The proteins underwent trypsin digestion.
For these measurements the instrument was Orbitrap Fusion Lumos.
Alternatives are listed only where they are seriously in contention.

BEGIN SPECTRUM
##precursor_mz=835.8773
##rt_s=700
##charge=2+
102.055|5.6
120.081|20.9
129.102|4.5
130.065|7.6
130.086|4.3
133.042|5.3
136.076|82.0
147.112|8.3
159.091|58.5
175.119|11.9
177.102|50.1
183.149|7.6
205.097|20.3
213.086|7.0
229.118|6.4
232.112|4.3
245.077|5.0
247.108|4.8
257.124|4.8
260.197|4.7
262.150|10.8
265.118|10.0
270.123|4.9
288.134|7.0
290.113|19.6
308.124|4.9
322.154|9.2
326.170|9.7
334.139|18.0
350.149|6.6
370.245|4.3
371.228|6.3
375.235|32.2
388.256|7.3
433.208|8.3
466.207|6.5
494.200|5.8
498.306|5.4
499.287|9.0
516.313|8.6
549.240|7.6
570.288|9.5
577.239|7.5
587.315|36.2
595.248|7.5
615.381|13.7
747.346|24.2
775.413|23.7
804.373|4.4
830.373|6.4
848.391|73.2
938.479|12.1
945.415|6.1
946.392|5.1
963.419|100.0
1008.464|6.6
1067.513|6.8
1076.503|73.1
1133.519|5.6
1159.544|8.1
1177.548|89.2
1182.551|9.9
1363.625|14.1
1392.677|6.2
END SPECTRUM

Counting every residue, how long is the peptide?
14 residues in total.

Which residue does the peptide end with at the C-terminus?
Arginine, symbol R.

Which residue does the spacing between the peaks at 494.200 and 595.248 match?
Peak-to-peak difference 101.048; matches threonine (T), residue mass 101.048.

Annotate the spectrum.
C(cam) immonium: 133.042
Y immonium: 136.076
W immonium: 159.091
y1: 175.119
PD internal: 213.086
ID internal: 229.118
y2: 262.150
WT-H2O internal: 270.123
WT internal: 288.134
b3-H2O: 290.113
b3: 308.124
YW-CO internal: 322.154
PDI internal: 326.170
YW internal: 350.149
y3: 375.235
a4: 466.207
b4: 494.200
y5-NH3: 570.288
b5-H2O: 577.239
y5: 587.315
b5: 595.248
y6: 747.346
y7-H2O: 830.373
y7: 848.391
y8-H2O: 945.415
y8-NH3: 946.392
y8: 963.419
y9: 1076.503
y10-H2O: 1159.544
y10: 1177.548
y11: 1363.625

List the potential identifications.
GSYWTIDTC[Carbamidomethyl]PDISR
Posterior probability: 99%
Other possibilities: n/a

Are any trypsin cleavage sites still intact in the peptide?
Zero.

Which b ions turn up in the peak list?
b3, b4 and b5.

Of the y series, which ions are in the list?
y1, y2, y3, y5, y6, y7, y8, y9, y10 and y11.